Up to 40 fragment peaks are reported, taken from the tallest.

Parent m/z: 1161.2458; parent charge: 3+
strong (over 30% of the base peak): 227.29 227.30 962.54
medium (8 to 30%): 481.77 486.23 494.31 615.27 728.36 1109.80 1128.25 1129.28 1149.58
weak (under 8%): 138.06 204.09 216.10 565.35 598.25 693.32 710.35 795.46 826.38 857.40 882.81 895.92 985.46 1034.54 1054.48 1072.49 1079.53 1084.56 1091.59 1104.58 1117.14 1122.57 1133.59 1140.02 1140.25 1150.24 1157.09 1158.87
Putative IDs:
1) AASQQEIEQSIETLNM(ox)LM(ox)LDLEPASAAAPLHK: high, 90%
Modified residues: oxidation on M16 and oxidation on M18
Calculated mass: 3480.7116 Da
Error: +1.1 ppm
Intensity explained: 34%
Source protein: Tensin-1 (TNS1, Q9HBL0)
Location: 824-855
Order taken from the database: A1-Q5, I11-E12, T13-L21, P23-A27, P29-K32
Fragment ions:
962.54,y10
494.31,y4
486.23,b5
481.77,y10++
615.27,b6
728.36,b7
985.46,b9
1091.59,y11
857.40,b8
1084.56,y20++
565.35,y5
598.25,b6-NH3
710.35,b7-H2O
1072.49,b10
1054.48,b10-H2O

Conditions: This one is from Homo sapiens. Digested with trypsin. The mass spectrometer used was Orbitrap Exploris 480, with HCD as the fragmentation method.